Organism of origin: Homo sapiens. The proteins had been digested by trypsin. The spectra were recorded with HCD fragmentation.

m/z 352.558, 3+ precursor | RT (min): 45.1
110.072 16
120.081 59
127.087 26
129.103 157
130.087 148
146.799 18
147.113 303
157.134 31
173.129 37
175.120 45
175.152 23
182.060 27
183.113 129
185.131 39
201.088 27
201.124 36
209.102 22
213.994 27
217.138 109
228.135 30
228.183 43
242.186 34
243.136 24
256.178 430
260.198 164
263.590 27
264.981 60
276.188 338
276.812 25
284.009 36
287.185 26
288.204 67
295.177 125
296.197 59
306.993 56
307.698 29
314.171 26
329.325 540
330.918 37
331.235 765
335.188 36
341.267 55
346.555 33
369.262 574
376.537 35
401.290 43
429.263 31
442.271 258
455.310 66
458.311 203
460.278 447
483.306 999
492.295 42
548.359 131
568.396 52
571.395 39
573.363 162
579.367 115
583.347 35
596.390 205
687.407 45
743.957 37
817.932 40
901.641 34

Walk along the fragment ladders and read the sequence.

The precursor m/z of 352.558 at charge 3+ translates to a neutral mass of 1054.652 Da.

From the C-terminus, the y series, with water plus one proton (19.018) as its origin:
y1 147.113: +128.095 = K
y2 260.198: +113.085 = L/I
y3 331.235: +71.037 = A
y4 460.278: +129.043 = E
y5 573.363: +113.085 = L/I
y6 687.407: +114.044 = N
Between the last y ion and the whole peptide (MH+): 368.25 = a stretch that the mass alone does not identify

Start at 1.007 (a proton) and follow the b series from the N-terminus:
b2 256.178: +255.171 = perhaps R + V (order unknown)
b3 369.262: +113.084 = L/I
b4 483.306: +114.044 = N
b5 596.390: +113.084 = L/I

Result: <255.171>LNLEALK, incomplete where a mass is shown. L = Leu or Ile.

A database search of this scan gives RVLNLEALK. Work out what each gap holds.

255.171 Da is RV, whose residues add up to 255.170.
Its calculated mass is 1054.650 Da, and the precursor gives 1054.652.

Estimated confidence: secure
Matched peaks: 483.306 b4 | 331.235 y3 | 369.262 b3 | 460.278 y4 | 256.178 b2 | 147.113 y1 | 442.271 y4-H2O | 596.390 b5 | 260.198 y2 | 573.363 y5 | 129.103 y1-H2O | 130.087 y1-NH3 | 579.367 b5-NH3 | 455.310 a4 | 341.267 a3 | 568.396 a5 | 687.407 y6 | 228.183 a2 | 185.131 int AL | 242.186 y2-H2O | 346.555 p-H2O+++ | 157.134 int AL-CO | 228.135 int LN | 201.088 int EA | 287.185 y5++ | 314.171 int LEA | 243.136 int LE